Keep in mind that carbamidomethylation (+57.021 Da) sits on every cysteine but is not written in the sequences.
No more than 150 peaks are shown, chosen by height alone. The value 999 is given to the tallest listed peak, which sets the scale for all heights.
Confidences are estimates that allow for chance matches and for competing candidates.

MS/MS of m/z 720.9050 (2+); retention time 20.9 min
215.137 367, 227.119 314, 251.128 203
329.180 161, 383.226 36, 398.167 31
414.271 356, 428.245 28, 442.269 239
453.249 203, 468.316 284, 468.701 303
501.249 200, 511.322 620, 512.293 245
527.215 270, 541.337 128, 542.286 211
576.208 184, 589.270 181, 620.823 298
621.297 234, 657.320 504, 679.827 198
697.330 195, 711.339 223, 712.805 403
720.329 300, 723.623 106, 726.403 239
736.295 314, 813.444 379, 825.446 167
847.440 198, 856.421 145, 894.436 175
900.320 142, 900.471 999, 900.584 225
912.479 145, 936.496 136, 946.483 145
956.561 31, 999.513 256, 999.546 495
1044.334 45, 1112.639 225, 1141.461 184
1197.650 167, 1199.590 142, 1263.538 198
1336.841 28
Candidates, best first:
* ITNLVSSQSPGIPK | secure
Elemental formula: C63H109N17O21; Theoretical neutral mass: 1439.7984 Da; Precursor mass error: -2.0 ppm; Bonds covered: 9 of 13; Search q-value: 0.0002
Interpreted peaks:
- 414.271: y(4)
- 511.322: y(5)
- 726.403: y(7)
- 813.444: y(8)
- 900.471: y(9)
- 999.546: y(10)
- 1112.639: y(11)
- 215.137: b(2)
- 329.180: b(3)
- 442.269: b(4)
- 541.337: b(5)
- 1197.650: b(12)
- 825.446: b(8)-H2O
- 912.479: b(9)-H2O

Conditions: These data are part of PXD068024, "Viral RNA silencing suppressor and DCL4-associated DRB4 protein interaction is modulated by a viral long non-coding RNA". The sample was obtained from Nicotiana benthamiana. Conditions of this sample: material: leaf; treatment: TurboID-EYFP-p14 (bait); extract: streptavidin enrichment of biotinylated proteins; dose: 200 µM biotin; time: 40 h post-infiltration plus 6 h biotin; method: timsTOF Pro 2, DDA. Protease for the digest: trypsin.